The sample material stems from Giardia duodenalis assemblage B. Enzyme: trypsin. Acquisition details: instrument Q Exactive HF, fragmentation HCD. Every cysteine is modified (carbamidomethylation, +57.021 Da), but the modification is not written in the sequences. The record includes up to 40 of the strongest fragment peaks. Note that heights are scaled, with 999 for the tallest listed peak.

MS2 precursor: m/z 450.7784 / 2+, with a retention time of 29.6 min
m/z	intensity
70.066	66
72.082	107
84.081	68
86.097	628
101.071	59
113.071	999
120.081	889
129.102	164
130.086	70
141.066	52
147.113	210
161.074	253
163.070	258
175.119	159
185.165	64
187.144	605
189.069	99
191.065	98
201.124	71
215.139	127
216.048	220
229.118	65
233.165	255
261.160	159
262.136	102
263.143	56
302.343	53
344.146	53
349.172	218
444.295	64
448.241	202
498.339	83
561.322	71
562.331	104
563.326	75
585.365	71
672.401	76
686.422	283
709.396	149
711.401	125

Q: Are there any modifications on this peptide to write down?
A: None to report.

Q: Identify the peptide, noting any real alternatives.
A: TLTSPLIR
Posterior probability: 98%

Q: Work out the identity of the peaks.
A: imm(P) at 70.066, imm(L/I) at 86.097, y1 at 175.119, a2 at 187.144, b2 at 215.139, y4 at 498.339, y5 at 585.365, y6 at 686.422